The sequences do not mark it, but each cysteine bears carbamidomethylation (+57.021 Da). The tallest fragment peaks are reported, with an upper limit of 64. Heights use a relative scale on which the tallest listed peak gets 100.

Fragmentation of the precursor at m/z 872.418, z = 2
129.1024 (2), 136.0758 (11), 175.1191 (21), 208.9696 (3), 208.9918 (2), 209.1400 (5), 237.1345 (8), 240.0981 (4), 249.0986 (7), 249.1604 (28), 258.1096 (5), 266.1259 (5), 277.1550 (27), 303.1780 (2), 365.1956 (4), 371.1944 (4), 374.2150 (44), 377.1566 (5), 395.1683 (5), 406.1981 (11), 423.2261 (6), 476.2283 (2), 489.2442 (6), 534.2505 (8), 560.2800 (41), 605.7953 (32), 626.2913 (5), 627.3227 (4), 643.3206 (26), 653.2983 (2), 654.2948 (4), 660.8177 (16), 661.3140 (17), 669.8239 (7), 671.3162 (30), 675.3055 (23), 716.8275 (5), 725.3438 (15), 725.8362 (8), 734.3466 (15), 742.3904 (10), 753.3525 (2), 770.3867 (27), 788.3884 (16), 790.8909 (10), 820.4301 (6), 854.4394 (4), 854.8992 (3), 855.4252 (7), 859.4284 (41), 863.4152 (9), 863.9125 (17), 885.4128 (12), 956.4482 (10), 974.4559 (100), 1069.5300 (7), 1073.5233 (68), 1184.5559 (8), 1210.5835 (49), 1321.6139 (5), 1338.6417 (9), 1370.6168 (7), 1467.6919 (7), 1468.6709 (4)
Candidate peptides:
  YLEQHVDALDADAQR, 99%
Modified residues: none; Formula: C74H114N22O27; Calculated mass: 1742.8224 Da; Intensity explained: 92%; Cleavages seen: 14 of 14; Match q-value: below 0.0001; Protein match: Histidine--tRNA ligase (hisS, A0AAW3MQ16); Measured neutral mass: 1742.821 Da; Order taken from the database: none
Peak labels: 974.4559 (y9), 1073.5233 (y10), 1210.5835 (y11), 374.2150 (y3), 560.2800 (y5), 859.4284 (y8), 605.7953 (y11 2+), 671.3162 (b5), 249.1604 (a2), 277.1550 (b2), 770.3867 (b6), 643.3206 (a5), 675.3055 (y6), 175.1191 (y1), 661.3140 (y12-NH3 2+), 863.9125 (p-NH3 2+), 788.3884 (y7), 660.8177 (y12-H2O 2+), 725.3438 (y13-H2O 2+), 734.3466 (y13 2+), 885.4128 (b7), 406.1981 (b3), 136.0758 (Imm-Y), 956.4482 (b8), 742.3904 (a6), 790.8909 (y14 2+), 863.4152 (p-H2O 2+), 1338.6417 (y12), 237.1345 (internal HV), 1184.5559 (b10), 725.8362 (y13-NH3 2+), 669.8239 (y12 2+), 1370.6168 (b12), 1467.6919 (y13), 1069.5300 (b9), 489.2442 (y4), 258.1096 (internal EQ), 1321.6139 (y12-NH3), 377.1566 (internal EQH-H2O), 209.1400 (internal HV-CO), 266.1259 (internal QH), 395.1683 (internal EQH), 371.1944 (internal LEQ), 365.1956 (internal QHV), 654.2948 (b5-NH3), 240.0981 (internal EQ-H2O), 303.1780 (y2), 753.3525 (b6-NH3)

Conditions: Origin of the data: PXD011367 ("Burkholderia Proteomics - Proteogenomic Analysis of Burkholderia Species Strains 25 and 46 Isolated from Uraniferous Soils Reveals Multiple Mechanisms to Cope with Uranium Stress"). The sample comes from Burkholderia sp. H5.7(2011). Conditions of this sample: strain: SRS-46; genome: SAMN08567954; material: cells; treatment: untreated (no uranium); dose: 0 µM uranium; time: 1 day; medium: 4 M medium with 0.04% yeast extract. The peptides come from proteins digested with trypsin. Spectra from Q Exactive.